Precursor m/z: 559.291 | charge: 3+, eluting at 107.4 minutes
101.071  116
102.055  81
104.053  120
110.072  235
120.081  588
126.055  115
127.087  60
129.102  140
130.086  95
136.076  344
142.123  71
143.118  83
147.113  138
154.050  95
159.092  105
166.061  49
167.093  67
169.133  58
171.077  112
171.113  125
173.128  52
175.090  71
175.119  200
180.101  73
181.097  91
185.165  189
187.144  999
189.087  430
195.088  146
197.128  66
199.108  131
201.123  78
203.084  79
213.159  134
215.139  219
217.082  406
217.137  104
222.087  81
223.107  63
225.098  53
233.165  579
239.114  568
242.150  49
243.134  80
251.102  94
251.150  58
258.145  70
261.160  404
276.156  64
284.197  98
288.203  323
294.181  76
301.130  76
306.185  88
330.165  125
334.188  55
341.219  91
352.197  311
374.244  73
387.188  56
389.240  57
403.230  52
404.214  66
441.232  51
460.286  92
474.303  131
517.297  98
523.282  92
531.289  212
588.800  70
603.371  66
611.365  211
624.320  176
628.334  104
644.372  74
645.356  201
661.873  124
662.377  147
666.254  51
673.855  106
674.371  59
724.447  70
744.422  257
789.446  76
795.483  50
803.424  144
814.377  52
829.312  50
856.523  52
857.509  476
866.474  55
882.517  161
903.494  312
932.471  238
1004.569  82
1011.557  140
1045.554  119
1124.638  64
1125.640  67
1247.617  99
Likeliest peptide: SELVAMLEEEELRK (confident, 99%)
Modifications: none; Theoretical neutral mass: 1674.8498 Da; Intensity explained: 18%; Bond coverage: 8 of 13; From protein: ADP-ribosylation factor-like protein 1 (ARL1, P40616); Organism: Homo sapiens; Precursor neutral mass: 1674.851 Da; Residues the ladder does not order: S1-E2, E9-R13
Ion assignments:
a2: 189.09
b2: 217.08
y7: 932.47
y10(2+): 624.32
y6: 803.42
y1-H2O: 129.10
y1: 147.11
b3: 330.17
M immonium: 104.05
y8: 1045.55
y11(2+): 673.86
y10: 1247.62
y1-NH3: 130.09
y8(2+): 523.28
E immonium: 102.06
y9(2+): 588.80

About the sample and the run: Taxonomy: Homo sapiens. Frozen tumor tissue digested with trypsin; label-free nanoLC-MS/MS on Ultimate 3000 RSLC with EASY-Spray C18 50 cm column coupled to Q Exactive Plus, data-dependent top-15 HCD acquisition. Proteins were digested with trypsin. Tandem mass spectra were obtained on Q Exactive Plus by means of HCD fragmentation.